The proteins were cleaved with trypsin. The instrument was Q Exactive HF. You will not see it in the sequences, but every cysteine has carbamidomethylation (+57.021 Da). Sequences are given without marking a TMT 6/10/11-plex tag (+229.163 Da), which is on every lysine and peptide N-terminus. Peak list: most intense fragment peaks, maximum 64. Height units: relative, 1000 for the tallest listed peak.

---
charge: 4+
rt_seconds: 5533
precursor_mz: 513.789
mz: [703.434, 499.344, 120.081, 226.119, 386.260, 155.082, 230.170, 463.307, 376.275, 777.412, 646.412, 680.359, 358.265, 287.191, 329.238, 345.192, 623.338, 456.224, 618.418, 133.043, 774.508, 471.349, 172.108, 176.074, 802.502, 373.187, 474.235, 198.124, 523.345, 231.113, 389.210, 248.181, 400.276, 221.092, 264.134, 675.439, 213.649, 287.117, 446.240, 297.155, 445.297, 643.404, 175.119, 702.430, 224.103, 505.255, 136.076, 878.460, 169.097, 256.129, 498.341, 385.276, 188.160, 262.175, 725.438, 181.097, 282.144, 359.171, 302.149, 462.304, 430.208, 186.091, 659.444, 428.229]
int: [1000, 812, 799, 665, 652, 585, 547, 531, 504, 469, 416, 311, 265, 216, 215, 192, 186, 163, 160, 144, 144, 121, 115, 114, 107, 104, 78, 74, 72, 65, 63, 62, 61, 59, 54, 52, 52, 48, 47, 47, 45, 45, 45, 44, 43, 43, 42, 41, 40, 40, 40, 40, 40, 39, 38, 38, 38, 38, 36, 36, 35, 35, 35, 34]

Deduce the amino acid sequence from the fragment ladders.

Neutral mass 2051.127 Da (precursor m/z 513.789, 4+).

y-ion series, C-terminus onward, starting at 19.018 (water plus a proton):
y1 376.275: +357.257 = K(+229.16)
y2 463.307: +87.032 = S
y3 623.338: +160.031 = C(+57.02)
y4 680.359: +57.021 = G
y5 777.412: +97.053 = P
y6 878.460: +101.048 = T
The whole peptide (MH+) lies 1173.67 above the last y ion, matching residues not identified by this step

b series read N-terminus first; origin at a proton (1.007):
b1 287.191: +286.184 = G with the terminal +229.16
b2 386.260: +99.069 = V
b3 499.344: +113.084 = L/I
b4 646.412: +147.068 = F
b5 703.434: +57.022 = G
b6 802.502: +99.068 = V

Between the cleavages of b 802.502 and y 878.460, by the precursor mass: 372.18 = residues not identified by this step

These singly charged ions give only part of the sequence: GVLFGV<372.18>TPGCSK. L is written for L/I.

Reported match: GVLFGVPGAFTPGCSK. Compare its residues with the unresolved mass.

The gap of 372.18 is PGAF, calculated 372.180.
Its calculated mass is 2051.128 Da, and the precursor gives 2051.127.

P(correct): 99%
Assignments:
mz,ion
120.08,imm. F
133.04,imm. C(cam)
155.08,internal PG
226.12,internal PGA
230.17,whole tag
256.13,internal TPG
287.19,b1
358.27,a2
373.19,internal PGAF
376.28,y1
386.26,b2
389.21,y5++
445.30,y2-H2O
463.31,y2
471.35,a3
474.24,internal PGAFT
499.34,b3
618.42,a4
623.34,y3
646.41,b4
675.44,a5
680.36,y4
703.43,b5
774.51,a6
777.41,y5
802.50,b6
878.46,y6